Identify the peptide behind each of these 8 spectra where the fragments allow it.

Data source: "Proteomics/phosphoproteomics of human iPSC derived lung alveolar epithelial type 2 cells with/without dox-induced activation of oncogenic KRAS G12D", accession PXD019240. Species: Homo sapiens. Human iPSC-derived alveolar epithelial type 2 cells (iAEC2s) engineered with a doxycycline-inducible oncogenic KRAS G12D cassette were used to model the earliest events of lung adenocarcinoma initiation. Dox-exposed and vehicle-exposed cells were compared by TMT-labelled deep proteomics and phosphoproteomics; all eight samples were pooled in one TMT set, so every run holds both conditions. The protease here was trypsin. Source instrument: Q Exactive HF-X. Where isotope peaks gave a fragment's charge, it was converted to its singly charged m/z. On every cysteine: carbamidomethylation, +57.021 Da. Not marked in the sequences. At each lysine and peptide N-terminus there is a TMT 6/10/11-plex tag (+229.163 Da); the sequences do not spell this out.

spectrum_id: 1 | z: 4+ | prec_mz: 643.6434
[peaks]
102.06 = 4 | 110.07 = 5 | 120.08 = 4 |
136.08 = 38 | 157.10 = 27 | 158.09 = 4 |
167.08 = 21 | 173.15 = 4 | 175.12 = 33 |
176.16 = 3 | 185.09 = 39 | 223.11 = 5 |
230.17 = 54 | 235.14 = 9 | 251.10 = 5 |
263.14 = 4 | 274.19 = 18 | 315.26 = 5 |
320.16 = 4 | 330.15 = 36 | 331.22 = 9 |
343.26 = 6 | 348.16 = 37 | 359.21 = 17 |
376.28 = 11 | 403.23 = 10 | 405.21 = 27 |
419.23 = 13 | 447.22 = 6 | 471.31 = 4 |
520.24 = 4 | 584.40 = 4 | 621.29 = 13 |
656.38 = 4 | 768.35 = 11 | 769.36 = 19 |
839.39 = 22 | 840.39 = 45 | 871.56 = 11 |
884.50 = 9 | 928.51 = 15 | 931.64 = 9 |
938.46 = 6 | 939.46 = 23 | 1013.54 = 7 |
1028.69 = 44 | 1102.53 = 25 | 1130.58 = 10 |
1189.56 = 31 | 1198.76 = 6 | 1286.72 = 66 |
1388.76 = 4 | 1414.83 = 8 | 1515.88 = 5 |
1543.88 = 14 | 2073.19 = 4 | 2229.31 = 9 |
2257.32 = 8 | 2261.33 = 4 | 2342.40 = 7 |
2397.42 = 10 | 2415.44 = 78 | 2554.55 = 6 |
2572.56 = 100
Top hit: IGAIKQESEEPPTKK
Confidence in the match: very likely, 90%
Could also be: n/a
Peaks accounted for: immonium E = 102.06; tag ion = 230.17; a1 = 315.26; b1 = 343.26; y1 = 376.28; b3 = 471.31; b4 = 584.40; y4 = 931.64; y5 = 1028.69; b7 = 1198.76; b9 = 1414.83; a10 = 1515.88; b10 = 1543.88; y14 = 2229.31

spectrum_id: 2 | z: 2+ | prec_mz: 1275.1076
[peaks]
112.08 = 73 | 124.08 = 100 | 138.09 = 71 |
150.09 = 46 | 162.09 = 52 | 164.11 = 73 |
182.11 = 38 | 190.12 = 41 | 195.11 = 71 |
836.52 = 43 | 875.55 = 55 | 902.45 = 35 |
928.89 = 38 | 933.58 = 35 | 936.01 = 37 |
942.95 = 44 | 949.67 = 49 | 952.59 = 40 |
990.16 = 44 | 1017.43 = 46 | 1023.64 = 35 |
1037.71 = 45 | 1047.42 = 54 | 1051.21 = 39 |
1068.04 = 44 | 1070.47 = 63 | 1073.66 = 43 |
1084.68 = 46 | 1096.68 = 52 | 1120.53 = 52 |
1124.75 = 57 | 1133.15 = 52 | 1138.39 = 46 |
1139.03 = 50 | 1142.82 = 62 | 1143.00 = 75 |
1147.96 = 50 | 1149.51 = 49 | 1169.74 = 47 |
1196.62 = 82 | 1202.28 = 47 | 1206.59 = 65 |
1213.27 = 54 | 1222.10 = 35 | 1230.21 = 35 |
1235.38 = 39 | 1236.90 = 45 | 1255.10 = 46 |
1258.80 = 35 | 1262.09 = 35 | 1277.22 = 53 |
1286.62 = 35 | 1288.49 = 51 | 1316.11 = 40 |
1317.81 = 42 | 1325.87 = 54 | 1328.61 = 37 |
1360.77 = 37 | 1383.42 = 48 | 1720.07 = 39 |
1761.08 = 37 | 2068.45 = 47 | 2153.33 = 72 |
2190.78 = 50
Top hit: YVNM[Oxidation]QDPEM[Oxidation]DMKSVTDR
Confidence in the match: long shot, 25%
Could also be: YVNM[Oxidation]QDPEMDM[Oxidation]KSVTDR, long shot, 20%; YVNMQDPEM[Oxidation]DM[Oxidation]KSVTDR, long shot, 15%; none of these, toss-up, 40%
The peaks do not settle the modification site.
Peaks accounted for (first sequence): y16-NH3^2+ = 1070.47

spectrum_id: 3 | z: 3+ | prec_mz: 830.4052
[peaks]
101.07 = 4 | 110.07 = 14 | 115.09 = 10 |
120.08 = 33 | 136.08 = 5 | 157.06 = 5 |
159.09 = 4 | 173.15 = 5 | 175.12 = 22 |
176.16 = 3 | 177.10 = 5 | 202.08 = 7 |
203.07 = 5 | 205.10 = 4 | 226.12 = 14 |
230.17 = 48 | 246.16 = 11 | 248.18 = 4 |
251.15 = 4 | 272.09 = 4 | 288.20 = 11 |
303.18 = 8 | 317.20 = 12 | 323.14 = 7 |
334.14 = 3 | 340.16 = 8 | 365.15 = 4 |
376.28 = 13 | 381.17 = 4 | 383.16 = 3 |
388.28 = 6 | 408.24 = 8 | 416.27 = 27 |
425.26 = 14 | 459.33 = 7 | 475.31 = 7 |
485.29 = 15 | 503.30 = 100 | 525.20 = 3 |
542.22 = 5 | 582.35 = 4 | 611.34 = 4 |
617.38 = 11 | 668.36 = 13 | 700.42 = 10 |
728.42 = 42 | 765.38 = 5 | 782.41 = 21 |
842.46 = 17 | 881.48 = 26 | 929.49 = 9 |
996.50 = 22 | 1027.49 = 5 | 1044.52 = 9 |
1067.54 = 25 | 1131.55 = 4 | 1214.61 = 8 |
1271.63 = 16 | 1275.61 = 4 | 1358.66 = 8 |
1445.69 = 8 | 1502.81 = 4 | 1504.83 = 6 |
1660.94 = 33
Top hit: SVSPQNSDSSGFADVNGWHLR
Confidence in the match: near certain, 99%
Could also be: n/a
Peaks accounted for: immonium Q = 101.07; immonium H = 110.07; immonium F = 120.08; immonium W = 159.09; y1 = 175.12; int GF-CO = 177.10; int NS = 202.08; int SD = 203.07; int GF = 205.10; int PQ = 226.12; tag ion = 230.17; int HL = 251.15; y2 = 288.20; b1 = 317.20; int FAD = 334.14; int PQN = 340.16; int GWH = 381.17; a2 = 388.28; y3-NH3 = 408.24; b2 = 416.27; y3 = 425.26; a3 = 475.31; b3-H2O = 485.29; b3 = 503.30; int PQNSD = 542.22; b4-H2O = 582.35; y4 = 611.34; y5 = 668.36; a5 = 700.42; b5 = 728.42; y6-NH3 = 765.38; y6 = 782.41; b6 = 842.46; y7 = 881.48; b7 = 929.49; y8 = 996.50; b8-NH3 = 1027.49; b8 = 1044.52; y9 = 1067.54; b9 = 1131.55; y10 = 1214.61; y11 = 1271.63; b11 = 1275.61; y12 = 1358.66; y13 = 1445.69

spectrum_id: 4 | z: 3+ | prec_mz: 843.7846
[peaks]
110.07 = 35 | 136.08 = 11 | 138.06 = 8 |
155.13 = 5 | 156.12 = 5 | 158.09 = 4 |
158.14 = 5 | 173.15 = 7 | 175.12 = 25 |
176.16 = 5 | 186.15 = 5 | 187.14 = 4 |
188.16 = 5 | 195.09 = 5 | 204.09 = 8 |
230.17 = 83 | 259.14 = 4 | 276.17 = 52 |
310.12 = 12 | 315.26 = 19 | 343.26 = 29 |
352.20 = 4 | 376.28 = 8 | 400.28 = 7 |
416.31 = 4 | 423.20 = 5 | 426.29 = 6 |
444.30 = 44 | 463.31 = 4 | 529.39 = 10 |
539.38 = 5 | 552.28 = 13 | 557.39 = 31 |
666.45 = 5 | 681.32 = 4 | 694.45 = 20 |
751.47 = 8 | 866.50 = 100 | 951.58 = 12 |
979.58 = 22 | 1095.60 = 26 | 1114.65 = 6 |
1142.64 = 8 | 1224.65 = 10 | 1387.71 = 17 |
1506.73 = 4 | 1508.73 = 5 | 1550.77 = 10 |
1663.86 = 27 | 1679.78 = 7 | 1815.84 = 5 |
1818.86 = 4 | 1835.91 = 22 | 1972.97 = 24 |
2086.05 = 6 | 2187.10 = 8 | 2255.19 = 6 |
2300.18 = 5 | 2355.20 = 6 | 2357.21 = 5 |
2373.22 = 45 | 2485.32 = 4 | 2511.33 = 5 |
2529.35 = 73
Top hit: LTIHGDLYYEGKEFETR
Confidence in the match: near certain, 99%
Could also be: n/a
Peaks accounted for: immonium H = 110.07; immonium Y = 136.08; y1-NH3 = 158.09; y1 = 175.12; int HG = 195.09; tag ion = 230.17; y2-NH3 = 259.14; y2 = 276.17; int HGD = 310.12; a1 = 315.26; b1 = 343.26; int TIH = 352.20; a2 = 416.31; int IHGD = 423.20; b2-H2O = 426.29; b2 = 444.30; a3 = 529.39; b3-H2O = 539.38; y4 = 552.28; b3 = 557.39; a4 = 666.45; y5 = 681.32; b4 = 694.45; b5 = 751.47; b6 = 866.50; a7 = 951.58; b7 = 979.58; y7 = 1095.60; a8 = 1114.65; b8 = 1142.64; y8 = 1224.65; y9 = 1387.71; y10 = 1550.77; y11 = 1663.86; y13 = 1835.91; y14 = 1972.97; y15 = 2086.05; y16 = 2187.10; precursor = 2529.35

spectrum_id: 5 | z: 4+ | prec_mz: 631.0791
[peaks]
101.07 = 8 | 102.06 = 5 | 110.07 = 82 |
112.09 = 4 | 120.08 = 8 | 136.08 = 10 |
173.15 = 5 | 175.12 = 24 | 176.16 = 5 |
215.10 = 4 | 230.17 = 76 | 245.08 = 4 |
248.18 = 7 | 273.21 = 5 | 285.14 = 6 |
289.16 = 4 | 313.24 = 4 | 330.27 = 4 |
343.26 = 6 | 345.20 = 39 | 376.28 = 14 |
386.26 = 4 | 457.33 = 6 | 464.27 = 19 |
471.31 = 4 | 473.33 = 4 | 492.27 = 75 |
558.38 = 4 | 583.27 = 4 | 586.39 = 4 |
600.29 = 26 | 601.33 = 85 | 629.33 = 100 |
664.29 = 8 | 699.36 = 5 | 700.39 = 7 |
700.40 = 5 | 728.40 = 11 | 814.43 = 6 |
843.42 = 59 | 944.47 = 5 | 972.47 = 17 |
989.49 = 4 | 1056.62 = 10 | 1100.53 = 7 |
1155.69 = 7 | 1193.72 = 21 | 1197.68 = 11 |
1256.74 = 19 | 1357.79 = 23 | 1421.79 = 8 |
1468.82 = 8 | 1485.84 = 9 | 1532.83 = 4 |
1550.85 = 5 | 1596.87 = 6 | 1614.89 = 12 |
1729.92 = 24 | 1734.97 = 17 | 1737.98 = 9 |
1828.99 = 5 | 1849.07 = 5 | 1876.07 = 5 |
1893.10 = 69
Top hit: DFHVDEQTTVKVPM[Oxidation]MNR
Confidence in the match: toss-up, 50%
Could also be: DFHVDEQTTVKVPMM[Oxidation]NR, toss-up, 45%
The peaks do not settle the modification site.
Peaks accounted for (first sequence): immonium Q = 101.07; immonium E = 102.06; immonium H = 110.07; immonium R-NH3 = 112.09; immonium F = 120.08; y1 = 175.12; int VD = 215.10; tag ion = 230.17; int DE = 245.08; int FH = 285.14; y2 = 289.16; b1 = 345.20; int VK = 457.33; a2 = 464.27; b2 = 492.27; int TVK = 558.38; y5-CH4SO = 600.29; a3 = 601.33; b3 = 629.33; y5 = 664.29; y6-CH4SO = 699.36; a4 = 700.40; b4 = 728.40; b5 = 843.42; a6 = 944.47; b6 = 972.47; y7-CH4SO = 1056.62; b7 = 1100.53; y8-CH4SO = 1155.69; y9-CH4SO = 1256.74; y10-CH4SO = 1357.79; y10 = 1421.79; y11-CH4SO = 1485.84; y12-CH4SO = 1614.89; y13-CH4SO = 1729.92; y14-CH4SO = 1828.99

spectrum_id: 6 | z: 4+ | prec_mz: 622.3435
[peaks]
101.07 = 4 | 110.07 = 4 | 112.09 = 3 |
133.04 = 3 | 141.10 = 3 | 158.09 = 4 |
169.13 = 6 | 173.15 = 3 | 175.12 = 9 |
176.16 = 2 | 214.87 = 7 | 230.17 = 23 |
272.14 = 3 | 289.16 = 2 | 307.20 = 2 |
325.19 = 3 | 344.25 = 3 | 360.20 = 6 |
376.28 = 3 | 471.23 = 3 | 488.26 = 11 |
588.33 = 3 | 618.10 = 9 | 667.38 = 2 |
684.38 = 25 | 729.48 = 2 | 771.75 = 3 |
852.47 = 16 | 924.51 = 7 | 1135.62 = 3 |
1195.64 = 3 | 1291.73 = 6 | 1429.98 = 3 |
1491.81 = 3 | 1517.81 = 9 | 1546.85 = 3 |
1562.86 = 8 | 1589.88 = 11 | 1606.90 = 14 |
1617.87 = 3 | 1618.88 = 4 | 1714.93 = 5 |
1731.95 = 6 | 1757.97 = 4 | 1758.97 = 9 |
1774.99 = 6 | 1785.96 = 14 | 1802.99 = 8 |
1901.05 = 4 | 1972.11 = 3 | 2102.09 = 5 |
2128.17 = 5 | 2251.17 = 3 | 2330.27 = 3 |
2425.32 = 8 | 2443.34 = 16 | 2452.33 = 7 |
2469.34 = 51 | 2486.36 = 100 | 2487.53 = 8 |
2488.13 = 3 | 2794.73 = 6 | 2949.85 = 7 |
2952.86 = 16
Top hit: RGPTPADRDRPSVPAPVQAGGR
Confidence in the match: very likely, 90%
Could also be: n/a
Peaks accounted for: immonium Q = 101.07; immonium R-NH3 = 112.09; y1-NH3 = 158.09; y1 = 175.12; tag ion = 230.17; y3-NH3 = 272.14; y3 = 289.16; int PVQ = 325.19; y4 = 360.20; y5-NH3 = 471.23; y5 = 488.26; precursor-NH3^4+ = 618.10; y7 = 684.38; y9 = 852.47; b7 = 924.51; y12 = 1135.62; b9 = 1195.64; y13 = 1291.73; b12-H2O = 1517.81; y15 = 1562.86; b13-NH3 = 1617.87; b13-NH3 13C = 1618.88; b14-NH3 = 1714.93; b14 = 1731.95; a15 = 1774.99; b15-NH3 = 1785.96; b15 = 1802.99; precursor = 2486.36

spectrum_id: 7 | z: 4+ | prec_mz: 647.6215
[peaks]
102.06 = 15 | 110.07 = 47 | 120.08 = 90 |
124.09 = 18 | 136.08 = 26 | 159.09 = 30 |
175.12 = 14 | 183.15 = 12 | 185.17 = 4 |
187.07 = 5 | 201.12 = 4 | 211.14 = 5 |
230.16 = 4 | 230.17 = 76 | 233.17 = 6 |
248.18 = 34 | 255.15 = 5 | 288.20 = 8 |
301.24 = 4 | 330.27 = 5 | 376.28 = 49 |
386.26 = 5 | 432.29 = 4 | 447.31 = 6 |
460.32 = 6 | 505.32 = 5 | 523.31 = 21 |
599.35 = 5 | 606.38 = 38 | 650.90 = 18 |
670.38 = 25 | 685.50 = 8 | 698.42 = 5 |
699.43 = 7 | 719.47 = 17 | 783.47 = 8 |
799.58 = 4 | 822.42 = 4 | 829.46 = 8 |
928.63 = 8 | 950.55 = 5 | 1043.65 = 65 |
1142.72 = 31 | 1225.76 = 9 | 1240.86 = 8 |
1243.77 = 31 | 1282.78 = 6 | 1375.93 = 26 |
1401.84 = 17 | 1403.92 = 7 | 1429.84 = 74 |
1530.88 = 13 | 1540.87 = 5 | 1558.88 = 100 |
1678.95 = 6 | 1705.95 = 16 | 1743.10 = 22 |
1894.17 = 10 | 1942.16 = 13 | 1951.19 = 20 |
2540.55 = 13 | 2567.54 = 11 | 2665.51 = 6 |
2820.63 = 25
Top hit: KVLEDVTGEEFVLFM[Oxidation]K
Confidence in the match: near certain, 99%
Could also be: n/a
Peaks accounted for: immonium E = 102.06; immonium F = 120.08; int GE = 187.07; int VT = 201.12; tag ion = 230.17; y1 = 376.28; y2 = 523.31; y3-CH4SO = 606.38; b8^2+ = 650.90; y3 = 670.38; y4-CH4SO = 719.47; y4 = 783.47; b3 = 799.58; b4 = 928.63; b13-H2O^2+ = 950.55; b5 = 1043.65; b6 = 1142.72; b7-H2O = 1225.76; b7 = 1243.77; b8-H2O = 1282.78; a9 = 1401.84; b9 = 1429.84; a10 = 1530.88; b10-H2O = 1540.87; b10 = 1558.88; b11 = 1705.95

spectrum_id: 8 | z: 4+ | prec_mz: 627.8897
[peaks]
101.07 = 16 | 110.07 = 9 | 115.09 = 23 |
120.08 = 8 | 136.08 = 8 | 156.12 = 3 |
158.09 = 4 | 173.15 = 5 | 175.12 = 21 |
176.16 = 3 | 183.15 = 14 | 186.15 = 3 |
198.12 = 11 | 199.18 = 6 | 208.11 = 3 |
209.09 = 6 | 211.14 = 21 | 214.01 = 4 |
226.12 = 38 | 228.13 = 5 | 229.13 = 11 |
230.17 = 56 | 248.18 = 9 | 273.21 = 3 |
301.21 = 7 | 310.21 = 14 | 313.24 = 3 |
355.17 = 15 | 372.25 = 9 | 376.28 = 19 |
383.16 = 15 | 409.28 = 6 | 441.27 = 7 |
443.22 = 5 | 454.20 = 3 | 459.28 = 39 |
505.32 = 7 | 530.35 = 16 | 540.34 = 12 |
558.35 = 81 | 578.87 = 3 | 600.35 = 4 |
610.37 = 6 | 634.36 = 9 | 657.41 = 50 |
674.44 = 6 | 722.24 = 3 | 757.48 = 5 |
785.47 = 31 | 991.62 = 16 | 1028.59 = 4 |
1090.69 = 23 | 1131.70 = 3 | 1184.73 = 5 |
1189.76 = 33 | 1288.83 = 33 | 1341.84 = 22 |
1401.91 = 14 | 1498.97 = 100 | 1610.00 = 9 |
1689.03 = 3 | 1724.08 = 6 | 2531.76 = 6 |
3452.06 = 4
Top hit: AASVVQPQPLVVVKEEK
Confidence in the match: near certain, 99%
Could also be: n/a
Peaks accounted for: immonium Q = 101.07; int PL-CO = 183.15; int QP-CO = 198.12; int PL = 211.14; int QP = 226.12; int VQ = 228.13; tag ion = 230.17; a1 = 273.21; b1 = 301.21; int PLV = 310.21; b2 = 372.25; y1 = 376.28; int PLVV = 409.28; b3-H2O = 441.27; b3 = 459.28; y2 = 505.32; a4 = 530.35; b4-H2O = 540.34; b4 = 558.35; y3 = 634.36; b5 = 657.41; a6 = 757.48; b6 = 785.47; y4 = 991.62; y5 = 1090.69; y6 = 1189.76; y7 = 1288.83; y8 = 1401.91; y9 = 1498.97; y10-NH3 = 1610.00; y11 = 1724.08